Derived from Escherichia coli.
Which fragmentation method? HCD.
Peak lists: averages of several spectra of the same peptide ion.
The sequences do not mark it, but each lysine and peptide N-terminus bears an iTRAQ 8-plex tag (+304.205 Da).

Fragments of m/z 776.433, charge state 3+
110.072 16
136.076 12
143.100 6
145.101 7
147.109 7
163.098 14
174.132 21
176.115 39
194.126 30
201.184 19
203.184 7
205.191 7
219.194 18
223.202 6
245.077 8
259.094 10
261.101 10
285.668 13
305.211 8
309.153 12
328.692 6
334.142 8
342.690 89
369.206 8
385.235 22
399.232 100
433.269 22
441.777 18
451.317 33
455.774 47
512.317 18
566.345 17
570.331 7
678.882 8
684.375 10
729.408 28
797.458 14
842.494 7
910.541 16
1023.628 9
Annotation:
m/z 451.317: y1+ +K
m/z 566.345: y2+ +D
m/z 729.408: y3+ +Y
m/z 842.494: y4+ +I
m/z 433.269: b1+ +Q
m/z 570.331: b2+ +H
m/z 285.668: b2++
m/z 684.375: b3+ +N
m/z 342.690: b3++
m/z 797.458: b4+ +L
m/z 399.232: b4++
m/z 910.541: b5+ +I
m/z 455.774: b5++
m/z 1023.628: b6+ +I
m/z 512.317: b6++
m/z 678.882: b9++ +FAD
m/z 245.077: internal DE
m/z 334.142: internal FAD
m/z 110.072: immonium H
m/z 136.076: immonium Y
m/z 305.211: intact tag
Best match: QHNLIIFADEIYDK (firm, 99%)
Modifications: only the fixed ones; Elemental formula: C93[13C]14H167N25[15N]2O30; Theoretical neutral mass: 2326.2783 Da; Intensity explained: 65%; Bond coverage: 11 of 13; Protein: Glutamate-pyruvate aminotransferase AlaA (alaA, P0A959); Position in protein: 199-212